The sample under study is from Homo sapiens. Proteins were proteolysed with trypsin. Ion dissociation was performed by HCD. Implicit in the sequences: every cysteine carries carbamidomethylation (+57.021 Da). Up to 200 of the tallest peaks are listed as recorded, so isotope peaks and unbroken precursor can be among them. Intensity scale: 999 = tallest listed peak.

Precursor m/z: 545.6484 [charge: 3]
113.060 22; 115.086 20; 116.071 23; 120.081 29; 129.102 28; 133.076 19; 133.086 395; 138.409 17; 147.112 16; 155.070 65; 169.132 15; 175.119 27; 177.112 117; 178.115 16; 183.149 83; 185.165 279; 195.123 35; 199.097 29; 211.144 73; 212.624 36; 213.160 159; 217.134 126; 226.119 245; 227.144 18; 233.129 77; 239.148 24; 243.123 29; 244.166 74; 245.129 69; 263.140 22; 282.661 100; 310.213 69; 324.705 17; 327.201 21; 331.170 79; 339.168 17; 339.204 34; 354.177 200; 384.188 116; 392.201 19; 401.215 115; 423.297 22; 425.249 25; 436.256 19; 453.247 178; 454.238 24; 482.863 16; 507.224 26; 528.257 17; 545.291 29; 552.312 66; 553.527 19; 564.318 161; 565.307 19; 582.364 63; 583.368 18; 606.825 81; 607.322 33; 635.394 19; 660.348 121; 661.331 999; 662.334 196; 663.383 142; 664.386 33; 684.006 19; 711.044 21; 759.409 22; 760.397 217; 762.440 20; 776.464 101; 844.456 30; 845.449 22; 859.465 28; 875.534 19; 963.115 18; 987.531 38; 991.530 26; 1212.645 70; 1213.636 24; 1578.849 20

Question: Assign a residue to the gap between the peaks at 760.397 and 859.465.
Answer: They sit 99.068 apart, and that matches valine (V) (residue mass 99.068).

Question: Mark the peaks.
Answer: 175.119 (y1 +R); 401.215 (y3 +PQ[Deamidated]); 661.331 (y5 +PY); 331.170 (y5²⁺); 760.397 (y6 +V); 859.465 (y7 +V); 987.531 (y8 +Q); 1212.645 (y10 +PQ); 606.825 (y10²⁺); 213.160 (b2 +VL); 310.213 (b3 +P); 423.297 (b4 +I); 776.464 (b7 +PQQ); 875.534 (b8 +V); 384.188 (y3-NH3); 185.165 (a2); 183.149 (internal LP-CO); 211.144 (internal LP); 226.119 (internal PQ); 327.201 (internal QVV); 339.204 (internal IPQ); 354.177 (internal PQQ); 436.256 (internal PIPQ); 453.247 (internal PQQV); 552.312 (internal PQQVV); 564.318 (internal PIPQQ); 663.383 (internal PIPQQV); 607.322 (y10²⁺ 13C); 662.334 (y5 13C); 664.386 (internal PIPQQV 13C)

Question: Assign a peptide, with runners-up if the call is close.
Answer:
  VLPIPQQVVPYPQ[Deamidated]R (confident)

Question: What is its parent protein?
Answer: Beta-casein (CSN2, P05814), residues 176 to 189.

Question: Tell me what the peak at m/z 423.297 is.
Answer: m/z 423.297 is assigned as b4, that is, the first 4 residues (VLPI), charge 1+.

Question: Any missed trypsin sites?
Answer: Zero.